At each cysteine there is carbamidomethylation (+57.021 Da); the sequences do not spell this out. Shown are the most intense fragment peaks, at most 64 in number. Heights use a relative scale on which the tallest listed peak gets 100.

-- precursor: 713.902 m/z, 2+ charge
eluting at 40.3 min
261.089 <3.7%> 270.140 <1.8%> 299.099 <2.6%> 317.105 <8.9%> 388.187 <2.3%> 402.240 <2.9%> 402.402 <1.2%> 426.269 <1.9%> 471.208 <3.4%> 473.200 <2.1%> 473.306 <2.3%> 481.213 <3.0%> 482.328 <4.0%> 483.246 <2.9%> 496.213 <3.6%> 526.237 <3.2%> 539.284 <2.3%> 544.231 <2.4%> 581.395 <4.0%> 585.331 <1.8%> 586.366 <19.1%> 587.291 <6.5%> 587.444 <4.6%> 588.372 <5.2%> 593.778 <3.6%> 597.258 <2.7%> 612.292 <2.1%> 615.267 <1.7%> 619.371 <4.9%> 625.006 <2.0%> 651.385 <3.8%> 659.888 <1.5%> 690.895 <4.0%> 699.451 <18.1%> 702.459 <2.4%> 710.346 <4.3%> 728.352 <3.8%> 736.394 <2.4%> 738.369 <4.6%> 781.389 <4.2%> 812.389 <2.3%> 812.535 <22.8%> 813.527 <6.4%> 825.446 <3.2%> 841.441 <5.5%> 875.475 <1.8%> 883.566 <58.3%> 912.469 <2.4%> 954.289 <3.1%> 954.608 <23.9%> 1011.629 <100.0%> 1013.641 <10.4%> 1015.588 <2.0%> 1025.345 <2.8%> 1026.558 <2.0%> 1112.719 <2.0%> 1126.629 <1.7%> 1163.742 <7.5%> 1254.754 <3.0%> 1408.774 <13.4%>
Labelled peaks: b4-H2O at 299.10, b4 at 317.11, y4 at 402.24, b6 at 473.20, b7 at 544.23, y6 at 586.37, b8-H2O at 597.26, b8 at 615.27, y14-NH3++ at 619.37, y7 at 699.45, b9-H2O at 710.35, b9 at 728.35, y8 at 812.54, b10 at 841.44, y9 at 883.57, b11 at 912.47, y10 at 954.61, y11 at 1011.63, y14 at 1254.75
Interpretation: DGSGVGAALIALVAGR - 99%
Modifications: none
Molecular formula: C61H107N19O20
Calculated monoisotopic mass: 1425.7940 Da
Share of listed intensity explained: 66%
Backbone bonds with an ion: 10 of 15
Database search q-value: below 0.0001
Organism: Periconia digitata
Precursor neutral mass: 1425.789 Da
Residues the ladder does not order: D1-G2, S3-G4, V13-R16

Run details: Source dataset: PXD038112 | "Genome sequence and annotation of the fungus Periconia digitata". Origin (species): Periconia digitata. The sample: strain: Y3 (CNCM I-4278); material: mycelium. Peptides were produced with trypsin as the protease. The instrument was timsTOF Pro.